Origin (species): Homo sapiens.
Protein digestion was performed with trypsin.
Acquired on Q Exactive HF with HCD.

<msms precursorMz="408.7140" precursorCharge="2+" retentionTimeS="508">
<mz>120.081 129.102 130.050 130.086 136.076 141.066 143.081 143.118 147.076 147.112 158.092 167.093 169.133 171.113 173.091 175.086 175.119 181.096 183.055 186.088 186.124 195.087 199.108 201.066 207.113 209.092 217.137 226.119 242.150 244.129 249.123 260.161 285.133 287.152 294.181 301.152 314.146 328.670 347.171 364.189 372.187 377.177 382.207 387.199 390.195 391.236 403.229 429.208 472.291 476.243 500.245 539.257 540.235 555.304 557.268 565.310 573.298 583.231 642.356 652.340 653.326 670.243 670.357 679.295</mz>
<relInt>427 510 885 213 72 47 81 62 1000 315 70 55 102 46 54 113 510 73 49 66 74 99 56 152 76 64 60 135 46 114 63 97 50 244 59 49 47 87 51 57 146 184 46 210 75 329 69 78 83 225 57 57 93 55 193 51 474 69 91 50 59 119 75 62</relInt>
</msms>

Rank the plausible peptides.
* DKGQAGLQ: 99%

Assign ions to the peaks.
147.076: y1 | 260.161: y2 | 573.298: y6 | 244.129: b2 | 301.152: b3 | 429.208: b4 | 500.245: b5 | 557.268: b6 | 670.357: b7 | 130.050: y1-NH3 | 242.150: y2-H2O | 226.119: b2-H2O | 539.257: b6-H2O | 540.235: b6-NH3 | 652.340: b7-H2O | 653.326: b7-NH3 | 642.356: a7 | 314.146: GQAG internal

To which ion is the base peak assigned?
The peak at m/z 147.076 belongs to y1, i.e. the last residue (Q), charge 1+.